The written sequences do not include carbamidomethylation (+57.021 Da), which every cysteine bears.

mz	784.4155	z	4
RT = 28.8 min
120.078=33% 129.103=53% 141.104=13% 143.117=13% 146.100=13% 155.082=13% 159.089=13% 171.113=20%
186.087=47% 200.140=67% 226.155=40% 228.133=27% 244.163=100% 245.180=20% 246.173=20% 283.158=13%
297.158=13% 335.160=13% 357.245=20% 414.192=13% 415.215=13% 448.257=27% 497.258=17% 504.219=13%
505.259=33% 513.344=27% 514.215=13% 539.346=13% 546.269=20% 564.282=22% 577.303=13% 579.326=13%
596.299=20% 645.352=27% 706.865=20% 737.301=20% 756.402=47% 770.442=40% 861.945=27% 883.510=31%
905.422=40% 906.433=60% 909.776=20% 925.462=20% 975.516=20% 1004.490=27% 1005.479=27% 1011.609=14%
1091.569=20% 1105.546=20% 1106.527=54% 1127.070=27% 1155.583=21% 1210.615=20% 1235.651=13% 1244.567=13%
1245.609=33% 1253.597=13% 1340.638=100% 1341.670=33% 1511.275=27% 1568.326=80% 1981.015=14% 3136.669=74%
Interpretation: LPGPTLEATFQKEYGTDKFQIQEGVIPK - probable, 90%
PTMs: none
Calculated mass: 3133.6336 Da
Explained intensity: 23%
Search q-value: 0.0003
Precursor neutral mass: 3133.633 Da
Matched peaks:
120.078=33% [Imm-F] 129.103=53% [unknown] 141.104=13% [unknown] 143.117=13% [unknown] 146.100=13% [unknown] 155.082=13% [unknown] 159.089=13% [unknown] 171.113=20% [unknown]
186.087=47% [unknown] 200.140=67% [unknown] 226.155=40% [unknown] 228.133=27% [unknown] 244.163=100% [y2] 245.180=20% [unknown] 246.173=20% [unknown] 283.158=13% [unknown]
297.158=13% [unknown] 335.160=13% [unknown] 357.245=20% [y3] 414.192=13% [QEGV internal] 415.215=13% [TLEA internal] 448.257=27% [b5-H2O] 497.258=17% [unknown] 504.219=13% [unknown]
505.259=33% [unknown] 513.344=27% [y5] 514.215=13% [unknown] 539.346=13% [unknown] 546.269=20% [unknown] 564.282=22% [unknown] 577.303=13% [unknown] 579.326=13% [unknown]
596.299=20% [unknown] 645.352=27% [unknown] 706.865=20% [b13²⁺] 737.301=20% [unknown] 756.402=47% [unknown] 770.442=40% [y7] 861.945=27% [y15²⁺] 883.510=31% [y8]
905.422=40% [unknown] 906.433=60% [unknown] 909.776=20% [unknown] 925.462=20% [unknown] 975.516=20% [y26³⁺] 1004.490=27% [unknown] 1005.479=27% [unknown] 1011.609=14% [unknown]
1091.569=20% [unknown] 1105.546=20% [unknown] 1106.527=54% [unknown] 1127.070=27% [unknown] 1155.583=21% [b11] 1210.615=20% [unknown] 1235.651=13% [unknown] 1244.567=13% [unknown]
1245.609=33% [unknown] 1253.597=13% [unknown] 1340.638=100% [unknown] 1341.670=33% [unknown] 1511.275=27% [y27²⁺] 1568.326=80% [unknown] 1981.015=14% [unknown] 3136.669=74% [unknown]

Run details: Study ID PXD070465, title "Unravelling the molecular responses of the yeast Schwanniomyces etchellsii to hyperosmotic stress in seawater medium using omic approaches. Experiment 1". Protein digestion was performed with trypsin. Source instrument: TripleTOF 6600+.